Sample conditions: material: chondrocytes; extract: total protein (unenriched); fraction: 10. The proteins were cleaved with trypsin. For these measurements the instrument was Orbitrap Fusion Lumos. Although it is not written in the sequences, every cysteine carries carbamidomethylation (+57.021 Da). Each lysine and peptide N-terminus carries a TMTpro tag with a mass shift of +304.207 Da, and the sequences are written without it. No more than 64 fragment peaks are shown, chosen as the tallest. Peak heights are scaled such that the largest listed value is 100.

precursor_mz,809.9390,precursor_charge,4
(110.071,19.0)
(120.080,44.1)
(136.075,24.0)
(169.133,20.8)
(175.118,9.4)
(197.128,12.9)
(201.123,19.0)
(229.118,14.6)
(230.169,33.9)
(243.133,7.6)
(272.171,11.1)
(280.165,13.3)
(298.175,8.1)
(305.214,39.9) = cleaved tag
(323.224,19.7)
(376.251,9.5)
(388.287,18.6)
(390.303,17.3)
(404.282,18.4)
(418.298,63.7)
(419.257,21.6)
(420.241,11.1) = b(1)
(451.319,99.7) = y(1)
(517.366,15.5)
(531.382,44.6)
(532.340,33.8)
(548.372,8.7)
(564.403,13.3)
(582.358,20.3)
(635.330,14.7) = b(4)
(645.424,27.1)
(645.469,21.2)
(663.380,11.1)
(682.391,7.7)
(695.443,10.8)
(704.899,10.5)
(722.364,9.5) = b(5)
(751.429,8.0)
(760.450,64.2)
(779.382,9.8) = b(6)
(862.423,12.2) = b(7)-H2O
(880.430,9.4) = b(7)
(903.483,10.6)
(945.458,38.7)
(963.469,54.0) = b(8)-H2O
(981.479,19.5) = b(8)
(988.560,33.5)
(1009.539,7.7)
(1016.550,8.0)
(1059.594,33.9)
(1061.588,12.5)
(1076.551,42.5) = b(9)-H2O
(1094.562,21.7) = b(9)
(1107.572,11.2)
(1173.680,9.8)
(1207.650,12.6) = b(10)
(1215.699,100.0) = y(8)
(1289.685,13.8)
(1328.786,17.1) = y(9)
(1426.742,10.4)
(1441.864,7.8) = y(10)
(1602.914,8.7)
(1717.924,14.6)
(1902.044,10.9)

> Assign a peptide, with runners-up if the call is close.
DGSASGTTLLEALDCILPPTRPTDK
Probability: 0.99
Close rivals: none close

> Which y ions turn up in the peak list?
y1, y8, y9 and y10.

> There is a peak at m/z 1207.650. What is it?
What appears at m/z 1207.650 is b(10), namely the first 10 residues (DGSASGTTLL), charge 1+.

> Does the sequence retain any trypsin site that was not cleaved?
None.

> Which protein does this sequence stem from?
Elongation factor 1-alpha 1 (Eef1a1, P10126), residues 220 to 244.